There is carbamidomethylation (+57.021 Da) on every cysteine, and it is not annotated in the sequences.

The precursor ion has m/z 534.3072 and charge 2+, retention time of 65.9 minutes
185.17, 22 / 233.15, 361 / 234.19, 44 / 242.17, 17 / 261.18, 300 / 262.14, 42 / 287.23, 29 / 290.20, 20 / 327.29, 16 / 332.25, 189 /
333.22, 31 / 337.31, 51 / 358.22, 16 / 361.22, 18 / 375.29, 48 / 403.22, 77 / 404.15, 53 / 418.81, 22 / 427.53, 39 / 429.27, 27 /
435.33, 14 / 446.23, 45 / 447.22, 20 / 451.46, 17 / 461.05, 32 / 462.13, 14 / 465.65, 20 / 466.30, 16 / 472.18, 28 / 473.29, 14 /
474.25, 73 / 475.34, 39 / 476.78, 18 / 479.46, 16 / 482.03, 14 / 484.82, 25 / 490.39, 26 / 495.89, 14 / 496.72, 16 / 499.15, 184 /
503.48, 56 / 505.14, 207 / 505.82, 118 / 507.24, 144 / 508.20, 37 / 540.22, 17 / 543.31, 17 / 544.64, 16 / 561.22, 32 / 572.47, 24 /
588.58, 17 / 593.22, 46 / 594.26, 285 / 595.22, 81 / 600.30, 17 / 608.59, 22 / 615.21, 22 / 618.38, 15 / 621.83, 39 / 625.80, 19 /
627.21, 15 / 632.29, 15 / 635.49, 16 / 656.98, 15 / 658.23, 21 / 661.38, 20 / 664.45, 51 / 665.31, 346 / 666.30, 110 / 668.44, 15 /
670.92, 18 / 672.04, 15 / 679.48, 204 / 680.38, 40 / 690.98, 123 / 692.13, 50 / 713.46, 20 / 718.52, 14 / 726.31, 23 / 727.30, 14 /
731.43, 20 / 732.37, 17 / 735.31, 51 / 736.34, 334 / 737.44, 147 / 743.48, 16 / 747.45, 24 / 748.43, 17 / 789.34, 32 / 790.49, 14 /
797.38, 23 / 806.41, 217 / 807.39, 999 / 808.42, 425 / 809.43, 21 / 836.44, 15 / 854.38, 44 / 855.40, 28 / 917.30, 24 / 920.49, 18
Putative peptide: FLAAASGLGEK(+4.03)
Reliability: confident, 99%
Mass error: +3.5 ppm
Backbone bonds with an ion: 6 of 10
From protein: tRNA (32-2'-O)-methyltransferase regulator THADA (THADA, Q6YHU6)
Position in protein: 1568-1578
Species: Homo sapiens
Neutral mass: 1066.600 Da
Annotated peaks: 233.15: a_2, 261.18: b_2, 332.25: b_3, 337.31: y_3, 375.29: a_4, 403.22: b_4, 446.23: a_5, 474.25: b_5, 507.24: y_5, 508.20: y_5 M+1, 561.22: b_6, 594.26: y_6, 595.22: y_6 M+1, 665.31: y_7, 666.30: y_7 M+1, 731.43: b_8, 736.34: y_8, 737.44: y_8 M+1, 789.34: y_9-H2O, 790.49: y_9-H2O M+1, 807.39: y_9, 808.42: y_9 M+1

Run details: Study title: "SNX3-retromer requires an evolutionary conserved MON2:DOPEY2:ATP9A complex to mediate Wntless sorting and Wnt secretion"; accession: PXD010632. Sample from Homo sapiens. SILAC-labelled (light/medium/heavy) RPE-1 cells lysed in NP40 buffer; GFP nanotrap immunoisolation; pooled beads eluted in LDS buffer; SDS-PAGE separation; LC-MS/MS on LTQ Orbitrap Velos. Recorded for this sample: strain: RPE-1; material: cell lysate; extract: GFP nanotrap immunoprecipitation; silac channels: GFP (light), GFP-SNX3 (medium), GFP-SNX12 (heavy). Digestion enzyme: trypsin. Setup: LTQ Orbitrap Velos, CID. Fragment tolerance: 0.5 m/z.